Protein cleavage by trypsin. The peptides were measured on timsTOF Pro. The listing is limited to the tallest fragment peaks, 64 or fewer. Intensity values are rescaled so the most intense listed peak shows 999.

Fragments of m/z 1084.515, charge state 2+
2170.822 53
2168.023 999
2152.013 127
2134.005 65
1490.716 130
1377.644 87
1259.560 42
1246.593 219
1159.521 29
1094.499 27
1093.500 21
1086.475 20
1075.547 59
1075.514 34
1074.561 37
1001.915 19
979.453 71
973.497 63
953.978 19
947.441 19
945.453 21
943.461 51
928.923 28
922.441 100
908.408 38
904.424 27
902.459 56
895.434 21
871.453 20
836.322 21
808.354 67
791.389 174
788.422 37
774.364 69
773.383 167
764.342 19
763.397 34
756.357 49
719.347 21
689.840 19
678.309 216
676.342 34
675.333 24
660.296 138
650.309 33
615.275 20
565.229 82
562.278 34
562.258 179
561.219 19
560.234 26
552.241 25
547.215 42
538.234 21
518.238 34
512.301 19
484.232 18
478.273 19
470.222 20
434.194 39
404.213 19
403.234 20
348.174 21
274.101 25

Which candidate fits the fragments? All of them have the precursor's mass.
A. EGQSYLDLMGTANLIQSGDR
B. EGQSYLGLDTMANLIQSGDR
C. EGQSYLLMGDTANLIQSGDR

Which one? C, EGQSYLLMGDTANLIQSGDR.

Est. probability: 99%
What each peak is: p 2168.023, y12 1246.593, b6 678.309, y5 562.258, b7 791.389, b7-H2O 773.383, b6-H2O 660.296, y14 1490.716, b8 922.441, y13 1377.644, b5 565.229, b9 979.453, b7-NH3 774.364, y9 973.497, y8 902.459, b5-H2O 547.215, y4 434.194, y10 1074.561, y7 788.422, p-H2O^2 1075.514, a7 763.397, a6 650.309, b8-H2O 904.424, b10 1094.499, internal-GDT 274.101, y6 675.333